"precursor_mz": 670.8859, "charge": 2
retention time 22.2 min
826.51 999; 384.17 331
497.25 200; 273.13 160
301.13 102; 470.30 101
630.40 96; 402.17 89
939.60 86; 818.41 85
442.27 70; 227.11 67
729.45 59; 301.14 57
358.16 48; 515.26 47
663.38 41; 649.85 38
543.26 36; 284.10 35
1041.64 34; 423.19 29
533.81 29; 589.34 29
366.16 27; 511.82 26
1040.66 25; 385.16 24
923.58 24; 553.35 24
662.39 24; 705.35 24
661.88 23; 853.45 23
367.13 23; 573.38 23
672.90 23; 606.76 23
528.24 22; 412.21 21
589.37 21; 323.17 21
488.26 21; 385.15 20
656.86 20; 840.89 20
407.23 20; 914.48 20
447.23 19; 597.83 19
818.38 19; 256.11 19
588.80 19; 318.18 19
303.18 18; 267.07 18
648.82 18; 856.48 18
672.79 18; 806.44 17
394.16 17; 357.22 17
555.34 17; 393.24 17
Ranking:
#1 NWTIPVGITIAR (almost certain)
Mods: none
Chemical formula: C62H101N17O16
Explained intensity: 68%
Backbone bonds with an ion: 6 of 11
From protein: Outer membrane autotransporter barrel domain protein (Amuc_0687, B2UPY9)
Measured neutral mass: 1339.757 Da
Order not fixed by the main ion series: N1-W2, I8-R12
Fragment ions:
826.51 999 [y8]; 384.17 331 [b3-H2O]
497.25 200 [b4-H2O]; 273.13 160 [a2]
301.13 102 [b2]; 470.30 101 [y9^2+]
630.40 96 [y6]; 402.17 89 [b3]
939.60 86 [y9]; 818.41 85 [unassigned]
442.27 70 [y4-H2O]; 227.11 67 [unassigned]
729.45 59 [y7]; 301.14 57 [unassigned]
358.16 48 [unassigned]; 515.26 47 [b4]
663.38 41 [unassigned]; 649.85 38 [unassigned]
543.26 36 [unassigned]; 284.10 35 [b2-NH3]
1041.64 34 [unassigned]; 423.19 29 [unassigned]
533.81 29 [unassigned]; 589.34 29 [unassigned]
366.16 27 [unassigned]; 511.82 26 [y10-H2O^2+]
1040.66 25 [y10]; 385.16 24 [unassigned]
923.58 24 [unassigned]; 553.35 24 [unassigned]
662.39 24 [precursor-NH3^2+]; 705.35 24 [unassigned]
661.88 23 [precursor-H2O^2+]; 853.45 23 [unassigned]
367.13 23 [unassigned]; 573.38 23 [y5]
672.90 23 [unassigned]; 606.76 23 [unassigned]
528.24 22 [unassigned]; 412.21 21 [unassigned]
589.37 21 [unassigned]; 323.17 21 [unassigned]
488.26 21 [unassigned]; 385.15 20 [b3-NH3]
656.86 20 [unassigned]; 840.89 20 [unassigned]
407.23 20 [unassigned]; 914.48 20 [unassigned]
447.23 19 [unassigned]; 597.83 19 [unassigned]
818.38 19 [unassigned]; 256.11 19 [unassigned]
588.80 19 [unassigned]; 318.18 19 [unassigned]
303.18 18 [unassigned]; 267.07 18 [unassigned]
648.82 18 [unassigned]; 856.48 18 [unassigned]
672.79 18 [unassigned]; 806.44 17 [unassigned]
394.16 17 [unassigned]; 357.22 17 [unassigned]
555.34 17 [unassigned]; 393.24 17 [unassigned]

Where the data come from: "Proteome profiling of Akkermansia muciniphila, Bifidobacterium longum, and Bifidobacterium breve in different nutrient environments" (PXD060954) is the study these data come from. Taxonomy: Akkermansia muciniphila ATCC BAA-835. Recorded for this sample: strain: ATCC BAA-835; treatment: monoculture; medium: BHI base medium; material: cell pellet; time: 24 h. Proteins were subjected to digestion with trypsin. The data come from timsTOF Pro.